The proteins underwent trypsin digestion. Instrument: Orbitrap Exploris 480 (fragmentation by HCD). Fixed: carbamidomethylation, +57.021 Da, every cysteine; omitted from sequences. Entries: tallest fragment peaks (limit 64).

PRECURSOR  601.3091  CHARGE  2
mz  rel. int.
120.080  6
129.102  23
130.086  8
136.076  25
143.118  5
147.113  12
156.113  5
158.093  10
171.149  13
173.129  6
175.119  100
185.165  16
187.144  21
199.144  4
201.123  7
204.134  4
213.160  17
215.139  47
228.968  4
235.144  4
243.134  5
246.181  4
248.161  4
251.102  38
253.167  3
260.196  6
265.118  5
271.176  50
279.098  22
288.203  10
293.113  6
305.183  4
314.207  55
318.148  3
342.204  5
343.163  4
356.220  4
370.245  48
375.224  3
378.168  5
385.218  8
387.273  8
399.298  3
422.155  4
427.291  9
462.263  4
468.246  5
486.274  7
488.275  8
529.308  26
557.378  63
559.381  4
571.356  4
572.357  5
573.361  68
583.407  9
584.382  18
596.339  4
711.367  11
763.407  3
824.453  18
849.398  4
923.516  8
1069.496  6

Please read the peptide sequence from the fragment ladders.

The precursor is at m/z 601.3091, its charge is 2+, and its neutral mass is 1200.604 Da.

y series, read from the C-terminus, beginning at water plus a proton (19.018):
y1 147.113: +128.095 = K
y2 204.134: +57.021 = G
y3 305.183: +101.049 = T
y4 468.246: +163.063 = Y
y5 596.339: +128.093 = K
y6 711.367: +115.028 = D
y7 824.453: +113.086 = L/I
y8 923.516: +99.063 = V
The whole peptide (MH+) lies 278.09 above the last y ion, matching tentatively D + Y, or F + M, or M + M(+15.99), order unknown

b series | from N-terminus | start H+ (1.007):
b2 279.098: +278.091 = tentatively D + Y, or F + M, or M + M(+15.99), order unknown
b3 378.168: +99.070 = V

Together the steps give [278.091 Da]VLDKYTGK, with each open stretch written as its mass. Leu and Ile weigh the same, so both are written L.

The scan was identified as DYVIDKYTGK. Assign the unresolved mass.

278.091: DY, 278.090 by calculation
Peptide mass: 1200.603 Da (calculated).

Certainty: very strong
Identified fragments: 129.102 y1-H2O, 130.086 y1-NH3, 136.076 immonium Y, 147.113 y1, 204.134 y2, 251.102 a2, 279.098 b2, 305.183 y3, 378.168 b3, 462.263 y8++, 468.246 y4, 596.339 y5, 711.367 y6, 824.453 y7, 923.516 y8